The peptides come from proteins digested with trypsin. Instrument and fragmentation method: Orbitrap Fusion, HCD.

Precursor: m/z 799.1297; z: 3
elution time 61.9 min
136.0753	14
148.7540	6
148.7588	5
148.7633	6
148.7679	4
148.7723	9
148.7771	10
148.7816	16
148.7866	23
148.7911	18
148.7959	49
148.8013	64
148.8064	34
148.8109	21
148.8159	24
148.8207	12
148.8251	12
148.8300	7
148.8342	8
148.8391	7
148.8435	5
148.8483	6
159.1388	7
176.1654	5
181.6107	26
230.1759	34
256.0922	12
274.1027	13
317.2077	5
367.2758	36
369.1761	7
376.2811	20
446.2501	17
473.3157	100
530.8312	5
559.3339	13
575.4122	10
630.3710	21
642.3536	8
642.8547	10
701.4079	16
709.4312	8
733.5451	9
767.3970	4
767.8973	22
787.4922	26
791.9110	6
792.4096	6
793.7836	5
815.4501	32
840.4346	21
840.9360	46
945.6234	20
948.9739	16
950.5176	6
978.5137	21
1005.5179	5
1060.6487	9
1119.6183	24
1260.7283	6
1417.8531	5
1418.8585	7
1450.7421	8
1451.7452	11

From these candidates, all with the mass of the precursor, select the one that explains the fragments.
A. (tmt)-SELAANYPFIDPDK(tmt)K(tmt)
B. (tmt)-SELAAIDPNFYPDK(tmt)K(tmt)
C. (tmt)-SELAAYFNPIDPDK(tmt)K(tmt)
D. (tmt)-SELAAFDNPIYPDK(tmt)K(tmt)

Candidate A, (tmt)-SELAANYPFIDPDK(tmt)K(tmt). The b and y ions that match come to 17 for A, 11 for B, 13 for C and 11 for D.

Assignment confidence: near certain
Explained peaks: 136.0753: imm. Y, 317.2077: b1, 367.2758: y2²⁺, 376.2811: y1, 446.2501: b2, 473.3157: y4²⁺, 530.8312: y5²⁺, 559.3339: b3, 630.3710: b4, 701.4079: b5, 709.4312: y8²⁺, 733.5451: y2, 815.4501: b6, 945.6234: y4, 950.5176: a7, 978.5137: b7, 1060.6487: y5, 1417.8531: y8, 1418.8585: y8 13C, 1450.7421: b11, 1451.7452: b11 13C